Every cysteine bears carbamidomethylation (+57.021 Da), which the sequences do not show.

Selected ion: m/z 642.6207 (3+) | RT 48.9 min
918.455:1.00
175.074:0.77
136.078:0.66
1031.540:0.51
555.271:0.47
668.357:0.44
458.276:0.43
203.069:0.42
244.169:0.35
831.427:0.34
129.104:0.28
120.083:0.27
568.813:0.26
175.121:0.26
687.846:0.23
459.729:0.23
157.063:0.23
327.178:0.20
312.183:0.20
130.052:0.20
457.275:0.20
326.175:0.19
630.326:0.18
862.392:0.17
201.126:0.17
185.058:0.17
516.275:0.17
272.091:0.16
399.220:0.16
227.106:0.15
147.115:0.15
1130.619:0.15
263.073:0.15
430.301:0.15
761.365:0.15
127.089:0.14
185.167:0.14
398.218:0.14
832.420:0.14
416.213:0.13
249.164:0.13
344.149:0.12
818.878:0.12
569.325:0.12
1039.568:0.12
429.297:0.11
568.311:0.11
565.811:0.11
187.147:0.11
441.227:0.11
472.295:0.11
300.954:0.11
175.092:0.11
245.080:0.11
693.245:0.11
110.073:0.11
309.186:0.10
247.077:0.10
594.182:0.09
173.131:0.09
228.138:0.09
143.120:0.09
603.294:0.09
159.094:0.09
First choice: DSSDM(+15.99)DEVISYLNEHR - 0.99
Mods: oxidation on M5
Elemental formula: C78H120N22O33S
Calculated mass: 1924.8109 Da
Error: +15.2 ppm
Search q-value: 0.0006
Protein match: LTA synthase family protein (RAK27_01145, A0AAW9K4K4)
Precursor neutral mass: 1924.840 Da
Annotation: 110.073 imm. H | 136.078 imm. Y | 173.131 internal-IS-28 | 175.074 a2 | 175.121 y1 | 185.058 b2-18 | 201.126 internal-IS | 203.069 b2 | 228.138 internal-LN | 245.080 internal-DE | 263.073 internal-DM(+15.99) | 272.091 b3-18 | 312.183 y2 | 344.149 internal-DEV | 416.213 y6^2+ | 441.227 y3 | 459.729 y7^2+ | 516.275 y8^2+ | 555.271 y4 | 565.811 y9^2+ | 630.326 y10^2+ | 668.357 y5 | 687.846 y11^2+ | 761.365 y12^2+ | 818.878 y13^2+ | 831.427 y6 | 862.392 y14^2+ | 918.455 y7 | 1031.540 y8 | 1130.619 y9

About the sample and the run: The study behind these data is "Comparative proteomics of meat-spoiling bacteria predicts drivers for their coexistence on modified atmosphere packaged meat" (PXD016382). The sample: material: bacterial cells; medium: meat simulation medium; time: exponential growth phase. The peptides result from digestion with trypsin. MS instrument: Q Exactive HF-X | fragmentation: HCD.